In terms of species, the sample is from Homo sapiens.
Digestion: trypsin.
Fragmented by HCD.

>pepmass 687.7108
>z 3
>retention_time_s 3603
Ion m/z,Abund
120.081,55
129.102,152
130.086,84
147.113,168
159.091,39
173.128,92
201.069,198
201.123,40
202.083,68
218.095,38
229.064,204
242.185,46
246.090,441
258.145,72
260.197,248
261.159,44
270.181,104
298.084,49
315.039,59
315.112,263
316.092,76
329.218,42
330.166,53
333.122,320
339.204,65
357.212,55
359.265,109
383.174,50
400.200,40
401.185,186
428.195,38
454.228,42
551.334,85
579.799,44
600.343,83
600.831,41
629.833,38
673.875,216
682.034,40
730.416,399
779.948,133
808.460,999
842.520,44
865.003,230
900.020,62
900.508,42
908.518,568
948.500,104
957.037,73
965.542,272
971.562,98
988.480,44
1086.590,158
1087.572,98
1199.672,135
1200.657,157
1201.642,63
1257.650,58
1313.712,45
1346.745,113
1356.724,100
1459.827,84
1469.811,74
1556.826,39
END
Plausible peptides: {"MNSLGVLFLDENRNVVLK": "99%"}
Modifications: none
Chemical formula: C91H153N25O27S
Calculated mass: 2060.1088 Da
Share of listed intensity explained: 75%
Organism: Homo sapiens
Measured neutral mass: 2060.111 Da
Assignments: y1 147.11, y2 260.20, y3 359.27, y7 842.52, y8 971.56, y9 1086.59, y10 1199.67, y10++ 600.34, y11 1346.75, y11++ 673.88, y12 1459.83, y12++ 730.42, y13++ 779.95, y14++ 808.46, y15++ 865.00, y16++ 908.52, y17++ 965.54, b2 246.09, b3 333.12, y1-H2O 129.10, y1-NH3 130.09, y2-H2O 242.19, b2-NH3 229.06, b3-H2O 315.11, b4-H2O 428.20, a2 218.10, parent-NH3+++ 682.03, int(SL-CO) 173.13, int(SL) 201.12, int(NS) 202.08, int(SLG) 258.15, int(LF) 261.16, int(LGV) 270.18, int(SLGV) 357.21, imm. F 120.08